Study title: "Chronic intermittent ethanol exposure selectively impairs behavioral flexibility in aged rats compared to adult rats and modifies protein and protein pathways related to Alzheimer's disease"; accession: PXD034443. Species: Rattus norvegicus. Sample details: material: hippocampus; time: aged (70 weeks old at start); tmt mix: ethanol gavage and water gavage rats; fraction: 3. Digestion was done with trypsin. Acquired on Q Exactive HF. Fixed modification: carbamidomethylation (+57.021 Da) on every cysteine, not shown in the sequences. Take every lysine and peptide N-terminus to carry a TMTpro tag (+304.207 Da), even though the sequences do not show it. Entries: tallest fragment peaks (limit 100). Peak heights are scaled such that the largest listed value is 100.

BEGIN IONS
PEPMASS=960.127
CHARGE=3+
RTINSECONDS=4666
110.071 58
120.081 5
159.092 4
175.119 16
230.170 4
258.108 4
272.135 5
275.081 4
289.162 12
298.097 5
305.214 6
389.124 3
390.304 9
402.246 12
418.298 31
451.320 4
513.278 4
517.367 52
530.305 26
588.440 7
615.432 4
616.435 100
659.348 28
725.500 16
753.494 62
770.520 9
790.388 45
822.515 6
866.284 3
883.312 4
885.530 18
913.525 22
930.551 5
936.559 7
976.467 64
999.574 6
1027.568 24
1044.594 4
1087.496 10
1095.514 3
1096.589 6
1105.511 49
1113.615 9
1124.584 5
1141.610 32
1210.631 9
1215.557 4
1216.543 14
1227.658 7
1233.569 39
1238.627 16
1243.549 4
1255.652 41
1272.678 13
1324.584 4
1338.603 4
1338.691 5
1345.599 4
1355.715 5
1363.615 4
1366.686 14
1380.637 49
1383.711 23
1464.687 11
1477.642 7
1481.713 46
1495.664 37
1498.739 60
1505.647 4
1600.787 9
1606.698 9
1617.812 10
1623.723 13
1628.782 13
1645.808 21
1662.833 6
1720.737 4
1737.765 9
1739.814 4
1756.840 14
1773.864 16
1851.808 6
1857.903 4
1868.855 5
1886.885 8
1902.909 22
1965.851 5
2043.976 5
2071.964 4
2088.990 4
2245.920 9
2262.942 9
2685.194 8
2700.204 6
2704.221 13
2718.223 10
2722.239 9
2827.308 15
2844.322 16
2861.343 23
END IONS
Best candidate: IVVHCNNNQDFQEWMEQLNR (confident, 99%)
Modifications: only the fixed ones | Elemental formula: C117[13C]7H189N35[15N]2O38S2 | Matched intensity: 83% | Cleavages seen: 19 of 19 | Precursor neutral mass: 2877.359 Da | Order taken from the database: none
Peak identities: 616.435 (b3) | 976.467 (y7) | 753.494 (b4) | 1498.739 (b10) | 110.071 (Imm-H) | 517.367 (b2) | 1105.511 (y8) | 1380.637 (y10) | 1481.713 (b10-NH3) | 790.388 (y6) | 1255.652 (b8) | 1233.569 (y9) | 1495.664 (y11) | 1141.610 (b7) | 418.298 (b1) | 659.348 (y5) | 530.305 (y4) | 1027.568 (b6) | 1383.711 (b9) | 913.525 (b5) | 1902.909 (b13) | 1645.808 (b11) | 885.530 (a5) | 1773.864 (b12) | 725.500 (a4) | 1238.627 (b8-NH3) | 175.119 (y1) | 1756.840 (b12-NH3) | 1366.686 (b9-NH3) | 1216.543 (y9-NH3) | 1628.782 (b11-NH3) | 1623.723 (y12) | 402.246 (y3) | 289.162 (y2) | 1087.496 (y8-H2O) | 1617.812 (a11) | 1606.698 (y12-NH3) | 1737.765 (y13) | 2245.920 (y17-NH3) | 2262.942 (y17) | 1113.615 (a7) | 390.304 (a1) | 1227.658 (a8) | 1477.642 (y11-H2O) | 588.440 (a3) | 999.574 (a6) | 1851.808 (y14) | 305.214 (tag ion) | 272.135 (y2-NH3) | 1355.715 (a9) | 1965.851 (y15) | 298.097 (int HC) | 1124.584 (b7-NH3) | 120.081 (Imm-F) | 159.092 (Imm-W) | 275.081 (int CN) | 1363.615 (y10-NH3) | 2071.964 (b14-NH3) | 513.278 (y4-NH3) | 1720.737 (y13-NH3) | 1215.557 (y9-H2O) | 258.108 (int QE) | 2088.990 (b14) | 389.124 (int CNN)